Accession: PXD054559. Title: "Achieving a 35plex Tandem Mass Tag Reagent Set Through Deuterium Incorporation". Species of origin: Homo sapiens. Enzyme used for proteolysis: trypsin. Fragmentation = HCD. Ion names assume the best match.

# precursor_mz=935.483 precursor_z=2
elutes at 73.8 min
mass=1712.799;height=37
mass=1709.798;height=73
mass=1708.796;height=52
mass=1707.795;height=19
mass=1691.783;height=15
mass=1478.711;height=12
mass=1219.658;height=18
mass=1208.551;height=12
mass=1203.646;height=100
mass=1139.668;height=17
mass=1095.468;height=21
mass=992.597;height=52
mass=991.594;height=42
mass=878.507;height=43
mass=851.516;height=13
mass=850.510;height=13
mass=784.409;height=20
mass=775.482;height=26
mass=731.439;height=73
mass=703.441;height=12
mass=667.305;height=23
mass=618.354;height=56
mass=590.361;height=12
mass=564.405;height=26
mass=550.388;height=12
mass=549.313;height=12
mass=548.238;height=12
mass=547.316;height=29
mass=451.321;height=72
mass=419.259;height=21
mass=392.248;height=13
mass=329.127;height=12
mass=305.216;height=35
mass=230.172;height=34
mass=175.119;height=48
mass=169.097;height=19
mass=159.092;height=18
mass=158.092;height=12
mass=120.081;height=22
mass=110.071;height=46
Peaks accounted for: 175.119 y1 +R, 549.313 y4 +NFL, 775.482 y6 +LL, 1203.646 y10, 1478.711 y12 +C(+57.02)D, 392.248 b1 +(+304.21)-S, 667.305 b3 +C(+57.02)D, 1095.468 b7, 1208.551 b8 +L, 158.092 y1-NH3, 120.081 imm F, 305.216 cleaved tag
Best hit: (+304.21)-SC(+57.02)DGNQELLNFLR
Conf.: strong, 90%
PTMs: a TMTpro tag on the N-terminus and carbamidomethylation on C2
Molecular formula: C73[13C]7H129N21[15N]2O26S
Bond coverage: 6 of 12
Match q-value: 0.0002
Source protein: Tyrosine-protein kinase BAZ1B (BAZ1B, Q9UIG0)
Residues: 1044-1056
Protein's organism: Homo sapiens
Precursor neutral mass: 1868.951 Da